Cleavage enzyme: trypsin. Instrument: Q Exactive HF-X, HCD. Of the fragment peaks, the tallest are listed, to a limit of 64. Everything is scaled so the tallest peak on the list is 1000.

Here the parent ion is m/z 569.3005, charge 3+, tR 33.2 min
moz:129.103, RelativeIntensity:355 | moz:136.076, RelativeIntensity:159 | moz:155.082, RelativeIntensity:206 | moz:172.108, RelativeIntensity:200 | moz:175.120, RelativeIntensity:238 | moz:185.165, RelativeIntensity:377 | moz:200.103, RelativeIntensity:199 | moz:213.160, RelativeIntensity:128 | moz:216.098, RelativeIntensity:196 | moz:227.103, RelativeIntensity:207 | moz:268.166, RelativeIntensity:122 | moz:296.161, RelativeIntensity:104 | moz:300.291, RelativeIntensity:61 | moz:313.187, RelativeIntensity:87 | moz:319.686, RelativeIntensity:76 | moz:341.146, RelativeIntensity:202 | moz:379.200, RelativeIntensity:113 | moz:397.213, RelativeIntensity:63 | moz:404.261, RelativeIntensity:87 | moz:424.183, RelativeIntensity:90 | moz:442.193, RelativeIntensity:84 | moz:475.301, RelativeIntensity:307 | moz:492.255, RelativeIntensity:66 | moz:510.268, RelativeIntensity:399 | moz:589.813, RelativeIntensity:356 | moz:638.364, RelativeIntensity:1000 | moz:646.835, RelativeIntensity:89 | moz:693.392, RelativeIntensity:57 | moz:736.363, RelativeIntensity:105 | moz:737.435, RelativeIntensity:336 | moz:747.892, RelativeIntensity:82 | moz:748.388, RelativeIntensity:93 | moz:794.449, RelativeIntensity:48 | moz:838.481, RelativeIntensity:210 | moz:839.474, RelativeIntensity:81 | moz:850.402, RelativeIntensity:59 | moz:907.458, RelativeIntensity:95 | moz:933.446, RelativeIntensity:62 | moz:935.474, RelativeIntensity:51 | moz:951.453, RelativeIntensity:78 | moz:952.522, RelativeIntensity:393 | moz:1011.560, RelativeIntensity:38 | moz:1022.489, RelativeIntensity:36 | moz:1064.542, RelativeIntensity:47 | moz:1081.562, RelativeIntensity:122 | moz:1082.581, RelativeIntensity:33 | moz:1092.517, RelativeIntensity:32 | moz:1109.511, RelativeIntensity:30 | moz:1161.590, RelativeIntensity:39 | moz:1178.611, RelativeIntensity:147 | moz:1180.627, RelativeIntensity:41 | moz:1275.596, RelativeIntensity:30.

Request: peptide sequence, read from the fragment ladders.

Since the precursor at m/z 569.3005 has charge 3+, its neutral mass is 1704.880 Da.

Stepping through the y ions from the C-terminus, beginning from water plus a proton (19.018):
y1 175.120: +156.102 = R
y3 404.261: +229.141 = tentatively K + T, order unknown
y4 475.301: +71.040 = A
y5 638.364: +163.063 = Y
y6 737.435: +99.071 = V
y7 838.481: +101.046 = T
y8 952.522: +114.041 = N
y9 1081.562: +129.040 = E
y10 1178.611: +97.049 = P
Subtract the last y ion from the whole peptide (MH+): 527.28 = an unread stretch

b series, N-terminal end first, starting from the mass of a proton (1.007):
b2 200.103: +199.096 = tentatively A + Q, order unknown
b3 313.187: +113.084 = L/I

The complement of y 1178.611 lies 215.10 from b 313.187: tentatively N + T, or Q + S, order unknown

These steps get as far as [gap 199.096]L[gap 215.10]PENTVYA[gap 229.141]R, leaving the gaps open. L = Leu or Ile.

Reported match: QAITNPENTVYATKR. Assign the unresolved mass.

199.096: QA, 199.096 by calculation
215.10: TN, 215.091 by calculation
229.141: TK, 229.143 by calculation
Its calculated mass is 1704.879 Da, and the precursor gives 1704.880.

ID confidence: 0.99
Identified fragments: 136.076 -> imm(Y), 172.108 -> a2, 175.120 -> y1, 200.103 -> b2, 216.098 -> int TN, 227.103 -> int PE, 296.161 -> b3-NH3, 313.187 -> b3, 319.686 -> y5^2+, 341.146 -> int NPE, 397.213 -> b4-NH3, 404.261 -> y3, 442.193 -> int TNPE, 475.301 -> y4, 510.268 -> b5-H2O, 589.813 -> y10^2+, 638.364 -> y5, 646.835 -> y11^2+, 736.363 -> b7-H2O, 737.435 -> y6, 838.481 -> y7, 850.402 -> b8-H2O, 951.453 -> b9-H2O, 952.522 -> y8, 1064.542 -> y9-NH3, 1081.562 -> y9, 1161.590 -> y10-NH3, 1178.611 -> y10